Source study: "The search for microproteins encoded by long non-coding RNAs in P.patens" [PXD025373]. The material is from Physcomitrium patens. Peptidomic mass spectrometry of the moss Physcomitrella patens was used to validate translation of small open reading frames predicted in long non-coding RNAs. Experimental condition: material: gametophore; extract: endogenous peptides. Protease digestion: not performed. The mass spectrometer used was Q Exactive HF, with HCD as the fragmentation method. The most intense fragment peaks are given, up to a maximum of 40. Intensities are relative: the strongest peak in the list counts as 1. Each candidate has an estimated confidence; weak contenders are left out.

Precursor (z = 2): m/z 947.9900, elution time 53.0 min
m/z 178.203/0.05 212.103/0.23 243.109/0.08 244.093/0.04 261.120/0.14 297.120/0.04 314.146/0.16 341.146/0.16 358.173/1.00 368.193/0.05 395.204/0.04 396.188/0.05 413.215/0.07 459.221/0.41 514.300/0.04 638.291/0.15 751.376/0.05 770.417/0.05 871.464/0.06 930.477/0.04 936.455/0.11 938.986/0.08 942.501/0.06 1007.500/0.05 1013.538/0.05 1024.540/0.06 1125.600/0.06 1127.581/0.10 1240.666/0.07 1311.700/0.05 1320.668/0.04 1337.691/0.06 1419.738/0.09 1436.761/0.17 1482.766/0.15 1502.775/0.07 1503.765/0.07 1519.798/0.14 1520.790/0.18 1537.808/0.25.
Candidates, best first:
#1 QNAVGNALNAAKNAVTPNQ: very strong, 99%
Modifications: none
Bond coverage: 13 of 18
Protein's organism: Physcomitrium patens
Measured neutral mass: 1893.965 Da
Stretches of unproven order: Q1-N2, G5-N6, K12-A14, N18-Q19
Labelled peaks: y3 = 358.173 | y4 = 459.221 | b16 = 1537.808 | int. PN = 212.103 | b16-NH3 = 1520.790 | b15 = 1436.761 | y3-NH3 = 341.146 | b3 = 314.146 | b7-NH3 = 638.291 | y15 = 1482.766 | y2 = 261.120 | b16-H2O = 1519.798 | b10-NH3 = 936.455 | y11 = 1127.581 | b15-NH3 = 1419.738 | precursor-H2O^2+ = 938.986 | b2 = 243.109 | b4 = 413.215 | y12 = 1240.666 | y8 = 871.464 | y9 = 942.501 | b14 = 1337.691 | y13 = 1311.700 | b8-NH3 = 751.376 | b4-NH3 = 396.188 | y10 = 1013.538 | b11-NH3 = 1007.500 | b3-NH3 = 297.120 | y2-NH3 = 244.093 | b14-NH3 = 1320.668 | b4-H2O = 395.204